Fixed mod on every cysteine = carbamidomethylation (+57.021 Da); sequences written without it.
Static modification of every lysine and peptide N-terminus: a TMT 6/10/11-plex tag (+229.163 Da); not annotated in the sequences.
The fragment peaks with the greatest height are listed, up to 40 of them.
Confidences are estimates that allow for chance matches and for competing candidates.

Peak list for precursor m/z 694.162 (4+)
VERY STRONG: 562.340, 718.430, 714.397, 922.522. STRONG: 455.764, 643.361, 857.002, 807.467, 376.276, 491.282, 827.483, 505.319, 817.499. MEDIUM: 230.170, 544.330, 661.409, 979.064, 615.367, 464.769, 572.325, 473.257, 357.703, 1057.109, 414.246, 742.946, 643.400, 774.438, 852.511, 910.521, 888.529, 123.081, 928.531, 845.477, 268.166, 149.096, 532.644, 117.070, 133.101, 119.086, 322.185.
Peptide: NEVAALTAAGKEVMIVGVGEK - 99%
Elemental formula: C114[13C]12H216N27[15N]3O36S; Matched intensity: 78%; Cleavages seen: 17 of 20; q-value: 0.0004; Residues whose order the peaks leave open: N1-E2, G10-K11
Interpreted peaks: {"376.28": "y1", "505.32": "y2", "562.34": "y3", "661.41": "y4", "718.43": "y5", "817.50": "y6", "852.51": "y12^2", "473.26": "b2", "572.33": "b3", "643.36": "b4", "714.40": "b5", "827.48": "b6", "928.53": "b7", "742.95": "b11^2", "807.47": "b12^2", "857.00": "b13^2", "922.52": "b14^2", "979.06": "b15^2", "1057.11": "b17^2", "643.40": "y4-18", "910.52": "b7-18", "544.33": "a3", "615.37": "a4", "230.17": "cleaved tag"}

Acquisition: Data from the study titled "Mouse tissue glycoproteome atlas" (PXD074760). The sample derives from Mus musculus. Recorded for this sample: strain: C57BL/6N; material: small intestine; extract: glycopeptide enriched (ZIC-HILIC); sex: 5 male and 5 female mice plus pooled reference in one TMT set. Enzymatic digestion was performed using trypsin. The measurements used Orbitrap Exploris 240 as the mass spectrometer and HCD for fragmentation.